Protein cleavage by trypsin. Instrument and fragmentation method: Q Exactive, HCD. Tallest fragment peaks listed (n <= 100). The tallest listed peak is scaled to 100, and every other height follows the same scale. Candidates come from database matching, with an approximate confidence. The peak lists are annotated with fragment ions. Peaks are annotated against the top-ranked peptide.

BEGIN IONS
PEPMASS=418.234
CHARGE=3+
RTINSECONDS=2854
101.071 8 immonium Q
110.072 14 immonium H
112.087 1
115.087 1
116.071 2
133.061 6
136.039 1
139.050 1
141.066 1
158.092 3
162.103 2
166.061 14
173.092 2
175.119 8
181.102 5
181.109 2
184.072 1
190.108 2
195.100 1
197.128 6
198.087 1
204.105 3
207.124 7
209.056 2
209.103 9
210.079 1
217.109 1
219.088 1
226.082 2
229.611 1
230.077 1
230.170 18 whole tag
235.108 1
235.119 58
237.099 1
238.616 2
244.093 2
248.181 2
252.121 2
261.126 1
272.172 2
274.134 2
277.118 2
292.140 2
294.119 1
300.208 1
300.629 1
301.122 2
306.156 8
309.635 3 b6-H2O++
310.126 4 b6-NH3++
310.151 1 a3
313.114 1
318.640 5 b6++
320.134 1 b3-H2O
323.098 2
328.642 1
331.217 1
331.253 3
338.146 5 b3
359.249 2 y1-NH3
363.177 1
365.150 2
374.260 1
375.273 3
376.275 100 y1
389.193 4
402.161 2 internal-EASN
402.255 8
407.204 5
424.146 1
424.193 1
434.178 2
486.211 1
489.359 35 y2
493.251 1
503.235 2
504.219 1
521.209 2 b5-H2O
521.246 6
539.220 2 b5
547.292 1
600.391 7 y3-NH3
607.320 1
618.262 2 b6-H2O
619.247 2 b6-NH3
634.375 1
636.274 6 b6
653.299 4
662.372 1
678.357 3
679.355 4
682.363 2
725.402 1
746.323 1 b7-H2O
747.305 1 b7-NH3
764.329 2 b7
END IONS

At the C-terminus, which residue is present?
Lysine, i.e. K.

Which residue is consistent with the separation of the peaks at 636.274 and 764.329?
They sit 128.055 apart, and that matches glutamine (Q) (residue mass 128.059).

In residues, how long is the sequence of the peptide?
9 amino acid residues.

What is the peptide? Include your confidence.
HEASNPQLK(+229.16)
Posterior probability: 0.95

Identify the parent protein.
Stress-induced-phosphoprotein 1 (STIP1, A0A5F9C7Q4), residues 147 to 155.